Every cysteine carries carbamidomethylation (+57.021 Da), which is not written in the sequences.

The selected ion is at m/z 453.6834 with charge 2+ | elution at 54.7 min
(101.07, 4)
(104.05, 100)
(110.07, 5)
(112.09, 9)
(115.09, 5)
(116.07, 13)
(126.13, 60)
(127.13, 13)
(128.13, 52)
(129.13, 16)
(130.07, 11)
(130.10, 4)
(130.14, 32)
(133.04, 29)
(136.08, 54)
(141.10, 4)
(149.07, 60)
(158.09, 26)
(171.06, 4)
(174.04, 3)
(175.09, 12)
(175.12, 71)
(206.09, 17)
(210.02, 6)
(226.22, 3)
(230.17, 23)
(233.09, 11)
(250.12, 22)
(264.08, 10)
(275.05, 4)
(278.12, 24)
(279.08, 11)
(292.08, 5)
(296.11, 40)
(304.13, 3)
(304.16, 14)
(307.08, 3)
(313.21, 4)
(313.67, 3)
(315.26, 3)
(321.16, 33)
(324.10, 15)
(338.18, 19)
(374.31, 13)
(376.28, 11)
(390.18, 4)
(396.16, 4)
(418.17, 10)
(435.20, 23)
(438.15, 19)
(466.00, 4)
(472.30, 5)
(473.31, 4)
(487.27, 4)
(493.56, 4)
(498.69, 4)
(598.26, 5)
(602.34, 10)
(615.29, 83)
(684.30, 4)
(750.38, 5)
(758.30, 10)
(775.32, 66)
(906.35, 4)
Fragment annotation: {"175.12": "y1 +R", "338.18": "y2 +Y", "615.29": "y4 +YN", "775.32": "y5 +C", "292.08": "b2 +MC", "158.09": "y1-NH3", "321.16": "y2-NH3", "435.20": "y3-NH3", "598.26": "y4-NH3", "758.30": "y5-NH3", "264.08": "a2", "250.12": "internal-YN-CO", "278.12": "internal-YN", "296.11": "internal-CY-CO", "324.10": "internal-CY", "438.15": "internal-CYN", "104.05": "Imm-M", "112.09": "Imm-R-NH3", "133.04": "Imm-C(cam)", "136.08": "Imm-Y"}
Ranked matches: {"MCYNYR": "probable"}
Mods: only the fixed ones
Theoretical neutral mass: 905.3524 Da
Precursor error: -0.2 ppm
Protein match: Mucin-5B (MUC5B, Q9HC84)
Protein positions: 1587-1592
Organism: Homo sapiens
Order not shown by the fragments: Y3-N4

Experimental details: The specimen is from Homo sapiens. The sample: material: induced sputum supernatant. The digest was prepared with trypsin. Fragmentation mode: HCD.